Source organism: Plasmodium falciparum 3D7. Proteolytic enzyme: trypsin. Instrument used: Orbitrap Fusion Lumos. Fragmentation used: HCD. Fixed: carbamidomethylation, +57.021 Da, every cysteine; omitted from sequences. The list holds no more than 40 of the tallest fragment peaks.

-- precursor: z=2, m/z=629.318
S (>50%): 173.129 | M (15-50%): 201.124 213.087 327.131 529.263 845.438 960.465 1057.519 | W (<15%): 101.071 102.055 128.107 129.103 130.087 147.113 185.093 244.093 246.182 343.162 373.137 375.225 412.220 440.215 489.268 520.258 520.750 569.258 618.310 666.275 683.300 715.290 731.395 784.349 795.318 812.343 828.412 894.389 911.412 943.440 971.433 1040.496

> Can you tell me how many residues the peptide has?
11 residues in total.

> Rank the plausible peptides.
TVPDNLENEVK 0.99

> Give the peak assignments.
102.06 imm. E
129.10 y1-H2O+
130.09 y1-NH3+
147.11 y1+
173.13 a2+
185.09 int. PD-CO
201.12 b2+
213.09 int. PD
244.09 int. EN
246.18 y2+
327.13 int. PDN
343.16 int. DNL
373.14 int. ENE
375.23 y3+
440.22 int. PDNL
489.27 y4+
520.26 y9-H2O++
520.75 y9-NH3++
529.26 y9++
569.26 int. PDNLE
618.31 y5+
683.30 int. PDNLEN
731.40 y6+
828.41 y7-NH3+
845.44 y7+
943.44 y8-NH3+
960.47 y8+
1040.50 y9-NH3+
1057.52 y9+